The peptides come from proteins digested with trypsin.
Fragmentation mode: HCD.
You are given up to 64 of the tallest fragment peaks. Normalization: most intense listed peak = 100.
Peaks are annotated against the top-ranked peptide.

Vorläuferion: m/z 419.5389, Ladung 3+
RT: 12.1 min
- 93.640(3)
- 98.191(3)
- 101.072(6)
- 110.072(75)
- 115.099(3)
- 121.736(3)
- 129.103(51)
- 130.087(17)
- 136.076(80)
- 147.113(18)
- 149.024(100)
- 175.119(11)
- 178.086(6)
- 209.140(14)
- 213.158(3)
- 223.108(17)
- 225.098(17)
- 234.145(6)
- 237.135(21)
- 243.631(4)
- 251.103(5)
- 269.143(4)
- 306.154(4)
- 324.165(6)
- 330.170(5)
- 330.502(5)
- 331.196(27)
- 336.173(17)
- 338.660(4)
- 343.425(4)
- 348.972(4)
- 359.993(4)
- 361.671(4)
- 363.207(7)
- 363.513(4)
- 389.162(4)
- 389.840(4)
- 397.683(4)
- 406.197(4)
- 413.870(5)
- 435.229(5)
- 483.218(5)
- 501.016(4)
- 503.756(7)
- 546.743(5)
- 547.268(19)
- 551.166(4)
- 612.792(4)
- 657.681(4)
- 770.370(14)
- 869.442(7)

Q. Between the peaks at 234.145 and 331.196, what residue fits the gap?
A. The difference is 97.051, which corresponds to proline (P), residue mass 97.053.

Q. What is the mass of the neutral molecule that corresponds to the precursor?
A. That works out to 1255.595 Da: (m/z − 1.00728) × 3.

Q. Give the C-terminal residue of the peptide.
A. Lysine (K)

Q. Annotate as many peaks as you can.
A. 147.113: y1+ | 234.145: y2+ | 331.196: y3+ | 770.370: y7+ | 869.442: y8+ | 435.229: y8++ | 503.756: y9++ | 336.173: y9+++ | 547.268: y10++ | 251.103: b2+ | 129.103: y1-H2O+ | 130.087: y1-NH3+ | 269.143: y5-H2O++ | 546.743: b10-H2O++ | 223.108: a2+ | 413.870: p-NH3+++ | 209.140: HV-CO internal | 225.098: SH internal | 237.135: HV internal | 306.154: SHV-H2O internal | 324.165: SHV internal | 101.072: immonium Q | 110.072: immonium H | 136.076: immonium Y

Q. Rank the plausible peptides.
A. YSHVSQHSPSK (high)